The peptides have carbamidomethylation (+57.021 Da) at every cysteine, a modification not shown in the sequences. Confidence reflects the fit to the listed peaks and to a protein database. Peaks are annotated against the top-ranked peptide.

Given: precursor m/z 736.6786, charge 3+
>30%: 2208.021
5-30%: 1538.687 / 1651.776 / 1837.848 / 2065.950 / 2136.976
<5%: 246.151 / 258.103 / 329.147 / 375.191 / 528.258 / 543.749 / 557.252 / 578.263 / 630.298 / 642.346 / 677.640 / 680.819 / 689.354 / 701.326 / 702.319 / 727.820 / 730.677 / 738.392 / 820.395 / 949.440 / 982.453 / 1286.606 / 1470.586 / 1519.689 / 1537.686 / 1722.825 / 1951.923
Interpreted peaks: {"246.151": "y2 +AR", "375.191": "y3 +E", "689.354": "y6 +AKD", "820.395": "y7 +M", "949.440": "y8 +E", "543.749": "y9++ +H", "1286.606": "y11 +TV", "701.326": "y12++ +D", "1538.687": "y13 +H", "1651.776": "y14 +I", "1722.825": "y15 +A", "1837.848": "y16 +D", "2065.950": "y18 +DL", "2136.976": "y19 +A", "258.103": "b3 +AAD", "557.252": "b6 +LDA", "630.298": "b12++", "1519.689": "b14 +EM", "730.677": "parent-H2O+++", "2208.021": "parent"}
Proposed sequence: AADLDAIHDTVHEMAKDEAR (0.99)
Modified residues: none; Elemental formula: C91H146N28O34S; Precursor error: -6.2 ppm; Explained intensity: 89%; Measured neutral mass: 2207.014 Da; Stretches of unproven order: T10-V11, A15-D17, A19-R20

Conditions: Digest: trypsin.